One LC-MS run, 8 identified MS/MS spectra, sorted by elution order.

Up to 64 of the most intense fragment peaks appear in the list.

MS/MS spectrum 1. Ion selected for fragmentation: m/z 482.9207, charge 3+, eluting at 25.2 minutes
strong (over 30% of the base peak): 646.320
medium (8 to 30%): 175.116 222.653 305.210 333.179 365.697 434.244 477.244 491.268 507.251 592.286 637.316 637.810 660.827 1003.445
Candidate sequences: {"(tmtpro)-EGPEGNDIRR": 0.90}
Modifications: a TMTpro tag on the N-terminus; Elemental formula: C53[13C]7H100N18[15N]2O21
Peak labels: 175.116 is y_1, 222.653 is y_3(2+), 305.210 is intact tag, 365.697 is y_6(2+), 434.244 is b_1, 477.244 is precursor-NH3(3+), 491.268 is b_2, 507.251 is y_9(2+), 1003.445 is b_7

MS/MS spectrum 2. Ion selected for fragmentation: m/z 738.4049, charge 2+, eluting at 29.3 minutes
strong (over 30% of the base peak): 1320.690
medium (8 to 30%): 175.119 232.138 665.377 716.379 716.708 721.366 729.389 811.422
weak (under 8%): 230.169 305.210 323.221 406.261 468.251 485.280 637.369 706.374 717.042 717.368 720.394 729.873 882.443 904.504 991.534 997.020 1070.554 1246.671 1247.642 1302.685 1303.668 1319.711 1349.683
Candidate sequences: {"(tmtpro)-TSTAPAASPNVR": 0.90}
Modifications: a TMTpro tag on the N-terminus; Elemental formula: C56[13C]7H107N17[15N]2O21; Source protein: Pyruvate carboxylase, mitochondrial (PC, P11498); Protein positions: 19-30
Peak labels: 175.119 is y_1, 406.261 is b_1, 468.251 is y_4-NH3, 485.280 is y_4, 665.377 is b_4, 904.504 is b_7, 991.534 is b_8, 1070.554 is y_11

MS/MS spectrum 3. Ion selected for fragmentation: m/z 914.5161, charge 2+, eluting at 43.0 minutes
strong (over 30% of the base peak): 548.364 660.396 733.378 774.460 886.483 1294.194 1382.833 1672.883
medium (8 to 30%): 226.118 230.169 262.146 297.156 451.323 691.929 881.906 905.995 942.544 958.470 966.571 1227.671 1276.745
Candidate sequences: {"(tmtpro)-GLANPEPAPEPK(tmtpro)": 0.90}
Modifications: a TMTpro tag on the N-terminus and a TMTpro tag on K12; Elemental formula: C70[13C]14H136N16[15N]4O24; Source protein: Protein transport protein Sec16A (SEC16A, O15027); Protein positions: 2253-2264
Peak labels: 451.323 is y_1, 548.364 is y_2, 660.396 is b_4, 774.460 is y_4, 886.483 is b_6, 905.995 is precursor-NH3(2+), 942.544 is y_6

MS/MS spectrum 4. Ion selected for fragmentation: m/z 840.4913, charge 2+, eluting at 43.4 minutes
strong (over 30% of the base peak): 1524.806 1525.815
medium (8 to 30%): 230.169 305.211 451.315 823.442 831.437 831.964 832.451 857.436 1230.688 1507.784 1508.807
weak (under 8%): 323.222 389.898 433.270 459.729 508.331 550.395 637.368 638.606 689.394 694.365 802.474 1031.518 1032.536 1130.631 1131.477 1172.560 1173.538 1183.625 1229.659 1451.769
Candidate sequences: {"(tmtpro)-QQQLNDVVK(tmtpro)": 0.90}
Modifications: a TMTpro tag on the N-terminus and a TMTpro tag on K9; Elemental formula: C61[13C]14H128N16[15N]4O22; Source protein: Coilin (COIL, P38432); Protein positions: 436-444
Peak labels: 433.270 is b_1, 451.315 is y_1, 550.395 is y_2, 689.394 is b_3, 802.474 is b_4, 1130.631 is b_7, 1229.659 is b_8, 1230.688 is y_8-NH3

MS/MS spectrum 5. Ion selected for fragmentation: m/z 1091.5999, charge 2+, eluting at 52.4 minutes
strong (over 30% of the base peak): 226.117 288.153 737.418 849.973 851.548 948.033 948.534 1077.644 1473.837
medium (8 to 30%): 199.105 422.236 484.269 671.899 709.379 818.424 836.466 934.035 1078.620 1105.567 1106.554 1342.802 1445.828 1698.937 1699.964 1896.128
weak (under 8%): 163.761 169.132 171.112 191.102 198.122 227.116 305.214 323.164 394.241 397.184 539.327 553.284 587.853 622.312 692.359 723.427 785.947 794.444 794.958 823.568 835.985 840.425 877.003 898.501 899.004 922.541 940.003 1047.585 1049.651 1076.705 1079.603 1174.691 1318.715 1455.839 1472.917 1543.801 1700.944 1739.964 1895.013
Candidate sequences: {"(tmtpro)-GGK(tmtpro)PEPPAMPQPVPTA": 0.99}
Modifications: a TMTpro tag on the N-terminus and a TMTpro tag on K3; Elemental formula: C86[13C]14H162N20[15N]4O27S
Peak labels: 171.112 is int PT-CO, 191.102 is y_2, 198.122 is int PQ-CO, 199.105 is int PT, 226.117 is int PQ, 288.153 is y_3, 305.214 is intact tag, 422.236 is int PQPV, 484.269 is y_5, 671.899 is b_8(2+), 692.359 is y_7-NH3, 709.379 is y_7, 737.418 is b_9(2+), 785.947 is b_10(2+), 823.568 is a_3, 840.425 is y_8, 849.973 is b_11(2+), 851.548 is b_3, 898.501 is b_12(2+), 899.004 is b_12(2+) iso1, 948.033 is b_13(2+), 948.534 is b_13(2+) iso1, 1049.651 is a_5, 1077.644 is b_5, 1105.567 is y_11, 1174.691 is b_6, 1342.802 is b_8, 1445.828 is a_9, 1455.839 is b_9-H2O, 1473.837 is b_9, 1698.937 is b_11

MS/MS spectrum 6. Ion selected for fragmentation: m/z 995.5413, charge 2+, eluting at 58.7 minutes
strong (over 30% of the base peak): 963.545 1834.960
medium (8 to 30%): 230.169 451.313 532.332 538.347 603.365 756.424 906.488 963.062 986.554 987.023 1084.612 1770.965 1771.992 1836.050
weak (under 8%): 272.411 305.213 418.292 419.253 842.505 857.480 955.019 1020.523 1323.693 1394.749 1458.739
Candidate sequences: {"(tmtpro)-NLAM(ox)GVNLTSMSK(tmtpro)": 0.98}
Modifications: a TMTpro tag on the N-terminus, oxidation on M4 and a TMTpro tag on K13; Elemental formula: C72[13C]14H150N18[15N]4O26S2
Peak labels: 305.213 is intact tag, 419.253 is b_1, 451.313 is y_1, 532.332 is b_2, 538.347 is y_2, 603.365 is b_3, 756.424 is y_4, 857.480 is y_5, 906.488 is b_6, 963.545 is precursor-CH4SO(2+), 986.554 is precursor-H2O(2+), 987.023 is precursor-NH3(2+), 1020.523 is b_7, 1084.612 is y_7, 1394.749 is y_11-CH4SO, 1458.739 is y_11

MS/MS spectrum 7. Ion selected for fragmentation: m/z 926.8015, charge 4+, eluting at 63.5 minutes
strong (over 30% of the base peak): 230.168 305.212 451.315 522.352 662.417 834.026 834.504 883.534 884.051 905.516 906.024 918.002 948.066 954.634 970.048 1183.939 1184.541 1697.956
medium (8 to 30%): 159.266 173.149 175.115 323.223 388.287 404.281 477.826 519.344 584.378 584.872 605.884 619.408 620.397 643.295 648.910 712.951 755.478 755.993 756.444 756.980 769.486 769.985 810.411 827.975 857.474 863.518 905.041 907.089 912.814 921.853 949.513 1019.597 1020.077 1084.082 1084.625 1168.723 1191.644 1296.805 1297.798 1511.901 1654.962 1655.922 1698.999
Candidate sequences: {"(tmtpro)-TLTGK(tmtpro)TITLEVEPSDTIENVK(tmtpro)AK(tmtpro)": 0.90}
Modifications: a TMTpro tag on the N-terminus, a TMTpro tag on K5, a TMTpro tag on K21 and a TMTpro tag on K23; Elemental formula: C140[13C]28H287N31[15N]8O51
Peak labels: 305.212 is intact tag, 451.315 is y_1, 477.826 is y_3(2+), 519.344 is b_2, 522.352 is y_2, 584.378 is y_5(2+), 605.884 is b_6(2+), 620.397 is b_3, 648.910 is y_6(2+), 662.417 is b_7(2+), 712.951 is b_8(2+), 769.486 is b_9(2+), 769.985 is b_9(2+) iso1, 834.026 is b_10(2+), 883.534 is b_11(2+), 905.516 is y_11(2+), 906.024 is y_11(2+) iso1, 948.066 is b_12(2+), 970.048 is y_12(2+), 1019.597 is y_13(2+), 1084.082 is y_14(2+), 1296.805 is y_6, 1297.798 is y_6 iso1

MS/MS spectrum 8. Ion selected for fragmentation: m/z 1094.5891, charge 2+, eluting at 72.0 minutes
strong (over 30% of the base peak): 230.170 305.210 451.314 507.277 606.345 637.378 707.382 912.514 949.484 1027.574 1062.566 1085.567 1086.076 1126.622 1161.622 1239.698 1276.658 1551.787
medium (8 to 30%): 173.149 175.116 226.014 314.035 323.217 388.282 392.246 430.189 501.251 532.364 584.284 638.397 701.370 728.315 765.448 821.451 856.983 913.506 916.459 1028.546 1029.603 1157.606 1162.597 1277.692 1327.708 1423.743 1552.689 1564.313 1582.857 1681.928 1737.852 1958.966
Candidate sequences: {"(tmtpro)-SDVTNQLVDFQWK(tmtpro)": 0.99}
Modifications: a TMTpro tag on the N-terminus and a TMTpro tag on K13; Elemental formula: C87[13C]14H156N20[15N]4O29; Source protein: COMM domain-containing protein 6 (COMMD6, Q7Z4G1); Protein positions: 13-25
Peak labels: 305.210 is intact tag, 392.246 is b_1, 430.189 is int DVTN, 451.314 is y_1, 507.277 is b_2, 606.345 is b_3, 707.382 is b_4, 765.448 is y_3, 912.514 is y_4, 949.484 is b_6, 1062.566 is b_7, 1085.567 is precursor-H2O(2+), 1086.076 is precursor-NH3(2+), 1126.622 is y_6, 1161.622 is b_8, 1239.698 is y_7, 1276.658 is b_9, 1423.743 is b_10, 1551.787 is b_11, 1582.857 is y_10, 1681.928 is y_11, 1737.852 is b_12

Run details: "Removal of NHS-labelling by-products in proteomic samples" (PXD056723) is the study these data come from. The study's record names Homo sapiens and Bos taurus. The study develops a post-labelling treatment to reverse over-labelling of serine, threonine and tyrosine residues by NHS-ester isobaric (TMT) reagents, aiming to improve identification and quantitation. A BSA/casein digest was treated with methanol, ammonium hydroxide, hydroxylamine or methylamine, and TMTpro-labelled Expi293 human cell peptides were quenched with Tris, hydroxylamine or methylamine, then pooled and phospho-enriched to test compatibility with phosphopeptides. Tryptic digests labelled with TMTpro, quenched/treated with Tris, hydroxylamine or methylamine (or methanol, ammonium hydroxide for protein mix, 3 h); channels pooled and phosphopeptides enriched with magnetic Zr IMAC beads; LC-MS/MS on Orbitrap Ascend. The sample: strain: Expi293; material: cell line tryptic peptides; treatment: Tris quench. The digesting enzyme was trypsin. Instrument = Orbitrap Ascend; fragmentation = HCD.